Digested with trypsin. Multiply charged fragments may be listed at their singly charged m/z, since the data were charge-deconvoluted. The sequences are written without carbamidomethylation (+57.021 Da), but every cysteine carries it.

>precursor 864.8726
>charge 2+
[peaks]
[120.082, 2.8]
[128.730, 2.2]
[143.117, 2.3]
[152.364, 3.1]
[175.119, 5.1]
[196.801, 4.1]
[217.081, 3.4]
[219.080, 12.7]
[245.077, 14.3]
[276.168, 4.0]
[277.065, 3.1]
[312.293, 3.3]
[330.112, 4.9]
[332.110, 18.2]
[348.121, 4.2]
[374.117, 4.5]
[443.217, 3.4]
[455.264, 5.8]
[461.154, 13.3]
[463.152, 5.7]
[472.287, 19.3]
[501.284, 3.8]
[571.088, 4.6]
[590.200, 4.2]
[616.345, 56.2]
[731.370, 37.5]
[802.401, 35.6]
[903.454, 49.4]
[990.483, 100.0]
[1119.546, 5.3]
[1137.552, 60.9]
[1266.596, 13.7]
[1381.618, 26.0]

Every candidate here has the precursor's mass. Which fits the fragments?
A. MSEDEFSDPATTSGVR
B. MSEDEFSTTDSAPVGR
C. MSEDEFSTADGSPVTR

Option C. The counts of b and y ions that match are 9 for A, 10 for B and 14 for C.

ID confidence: 99%
Fragment ions:
| m/z | ion |
|---|---|
| 120.082 | imm(F) |
| 175.119 | y1 |
| 217.081 | SE internal |
| 219.080 | b2 |
| 245.077 | ED internal |
| 276.168 | y2 |
| 330.112 | b3-H2O |
| 332.110 | SED internal |
| 348.121 | b3 |
| 374.117 | EDE internal |
| 455.264 | y4-NH3 |
| 461.154 | SEDE internal |
| 463.152 | b4 |
| 472.287 | y4 |
| 616.345 | y6 |
| 731.370 | y7 |
| 802.401 | y8 |
| 903.454 | y9 |
| 990.483 | y10 |
| 1119.546 | y11-H2O |
| 1137.552 | y11 |
| 1266.596 | y12 |
| 1381.618 | y13 |